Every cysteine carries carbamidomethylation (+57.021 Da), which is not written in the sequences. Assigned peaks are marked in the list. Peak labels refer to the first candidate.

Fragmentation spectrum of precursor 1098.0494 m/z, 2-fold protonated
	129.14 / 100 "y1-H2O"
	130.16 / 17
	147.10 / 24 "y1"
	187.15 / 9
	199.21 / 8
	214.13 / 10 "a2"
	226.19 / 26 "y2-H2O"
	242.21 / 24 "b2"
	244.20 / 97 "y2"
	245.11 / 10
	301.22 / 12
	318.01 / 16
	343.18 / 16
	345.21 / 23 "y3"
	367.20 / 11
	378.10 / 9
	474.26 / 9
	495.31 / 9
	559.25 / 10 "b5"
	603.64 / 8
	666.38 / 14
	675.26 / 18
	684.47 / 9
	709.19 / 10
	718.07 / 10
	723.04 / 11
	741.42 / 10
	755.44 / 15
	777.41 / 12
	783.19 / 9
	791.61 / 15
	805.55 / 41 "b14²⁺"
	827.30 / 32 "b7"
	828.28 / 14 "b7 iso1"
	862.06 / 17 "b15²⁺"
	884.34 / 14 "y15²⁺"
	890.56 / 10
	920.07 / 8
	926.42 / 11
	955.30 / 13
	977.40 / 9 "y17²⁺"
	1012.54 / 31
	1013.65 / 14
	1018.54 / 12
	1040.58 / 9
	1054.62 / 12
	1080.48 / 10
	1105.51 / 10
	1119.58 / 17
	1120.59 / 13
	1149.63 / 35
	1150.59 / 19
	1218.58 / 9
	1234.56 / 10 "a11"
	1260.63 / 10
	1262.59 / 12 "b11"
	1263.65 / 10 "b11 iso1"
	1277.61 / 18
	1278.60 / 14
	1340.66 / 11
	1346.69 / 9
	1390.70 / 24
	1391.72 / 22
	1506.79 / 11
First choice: LKGEMMDLQHGSLFLQTPK with a sodium ion in place of a proton (+21.982 Da); the site is not settled
Estimated probability: 90%
Protein: L-lactate dehydrogenase B chain (LDHB, P07195); Position in protein: 59-77; Organism: Homo sapiens; Measured neutral mass: 2194.084 Da

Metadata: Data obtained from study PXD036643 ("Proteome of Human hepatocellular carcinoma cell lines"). The sample was taken from Homo sapiens. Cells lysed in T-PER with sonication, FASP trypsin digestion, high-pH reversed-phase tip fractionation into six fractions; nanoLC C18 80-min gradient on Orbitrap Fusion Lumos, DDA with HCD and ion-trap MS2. Conditions of this sample: run type: fraction series; strain: HCCLM3; material: cultured cells; health: hepatocellular carcinoma; medium: DMEM with 10% fetal bovine serum; extract: whole-cell lysate tryptic peptides, high-pH reversed-phase fractionated; fraction: 1. The proteins were cleaved with trypsin. Fragmentation technique: HCD. MS2 resolution: low (0.5 m/z tolerance).